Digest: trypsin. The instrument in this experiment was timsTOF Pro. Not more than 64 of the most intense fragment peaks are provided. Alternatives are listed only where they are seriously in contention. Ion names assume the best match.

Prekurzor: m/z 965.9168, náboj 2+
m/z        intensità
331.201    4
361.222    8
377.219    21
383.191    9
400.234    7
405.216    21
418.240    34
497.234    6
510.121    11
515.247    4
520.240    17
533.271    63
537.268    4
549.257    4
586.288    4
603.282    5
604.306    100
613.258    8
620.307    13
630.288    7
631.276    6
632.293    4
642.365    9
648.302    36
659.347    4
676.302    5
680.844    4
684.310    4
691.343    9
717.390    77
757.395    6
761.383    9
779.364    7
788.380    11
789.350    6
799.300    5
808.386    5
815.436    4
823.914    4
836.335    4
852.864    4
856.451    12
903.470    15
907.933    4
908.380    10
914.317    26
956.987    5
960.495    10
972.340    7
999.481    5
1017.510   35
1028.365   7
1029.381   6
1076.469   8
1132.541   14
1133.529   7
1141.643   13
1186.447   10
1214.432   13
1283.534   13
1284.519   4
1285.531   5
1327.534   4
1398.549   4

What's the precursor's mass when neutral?
1929.819 Da, i.e. (m/z − 1.00728) × 2.

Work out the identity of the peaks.
- 361.22: y3 +SVR
- 418.24: y4 +G
- 533.27: y5 +D
- 604.31: y6 +A
- 717.39: y7 +L
- 903.47: y8 +W
- 960.50: y9 +G
- 1017.51: y10 +G
- 1132.54: y11 +D
- 1283.53: y12 +C[Trioxidation]
- 405.22: b4
- 520.24: b5 +D
- 648.30: b6 +Q
- 799.30: b7 +C[Trioxidation]
- 914.32: b8 +D
- 1028.37: b10 +GG
- 1214.43: b11 +W
- 1327.53: b12 +L
- 1398.55: b13 +A
- 400.23: y4-H2O
- 515.25: y5-H2O
- 586.29: y6-H2O
- 630.29: b6-H2O
- 631.28: b6-NH3
- 377.22: a4
- 620.31: a6
- 1186.45: a11

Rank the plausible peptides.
{"FSGLDQC[Trioxidation]DGGWLADGSVR": 0.90}

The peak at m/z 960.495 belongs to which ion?
Ion: y9. m/z: 960.495. Corresponds to the last 9 residues (GWLADGSVR), charge 1+.

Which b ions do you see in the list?
b4, b5, b6, b7, b8, b10, b11, b12 and b13.

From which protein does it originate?
Hyaluronan and proteoglycan link protein 2 (HAPLN2, Q9GZV7), residues 284 to 301.

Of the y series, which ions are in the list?
y3, y4, y5, y6, y7, y8, y9, y10, y11 and y12.